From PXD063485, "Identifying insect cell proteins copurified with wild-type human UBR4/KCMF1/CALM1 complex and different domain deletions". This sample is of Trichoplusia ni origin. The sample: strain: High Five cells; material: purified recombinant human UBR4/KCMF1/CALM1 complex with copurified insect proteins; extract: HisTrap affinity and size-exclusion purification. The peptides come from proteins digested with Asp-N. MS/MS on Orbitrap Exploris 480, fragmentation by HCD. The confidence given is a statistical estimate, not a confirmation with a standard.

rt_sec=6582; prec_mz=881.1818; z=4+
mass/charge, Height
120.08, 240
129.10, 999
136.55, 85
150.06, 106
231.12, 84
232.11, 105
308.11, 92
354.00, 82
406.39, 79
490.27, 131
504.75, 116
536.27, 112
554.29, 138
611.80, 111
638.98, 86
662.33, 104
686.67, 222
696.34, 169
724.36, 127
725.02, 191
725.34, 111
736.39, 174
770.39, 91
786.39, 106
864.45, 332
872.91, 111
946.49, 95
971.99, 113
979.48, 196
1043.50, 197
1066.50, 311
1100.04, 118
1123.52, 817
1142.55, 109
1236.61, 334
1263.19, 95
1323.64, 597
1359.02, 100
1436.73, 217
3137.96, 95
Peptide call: DVKFFENRAN(deam)GQSKGFC(cam)VISLGSDQSIRMVM
Assignment confidence: 80%
Neutral mass: 3520.698 Da
What each peak is:
  150.06 y1+ +M
  536.27 y4+ +RMV
  736.39 y6+ +SI
  864.45 y7+ +Q
  979.48 y8+ +D
  1066.50 y9+ +S
  1123.52 y10+ +G
  1236.61 y11+ +L
  1323.64 y12+ +S
  662.33 y12++
  1436.73 y13+ +I
  490.27 b4+
  554.29 b9++
  611.80 b10++ +N(deam)
  1043.50 b18++
  1100.04 b19++ +I
  231.12 y2-H2O+
  308.11 FC(cam) internal
  120.08 immonium F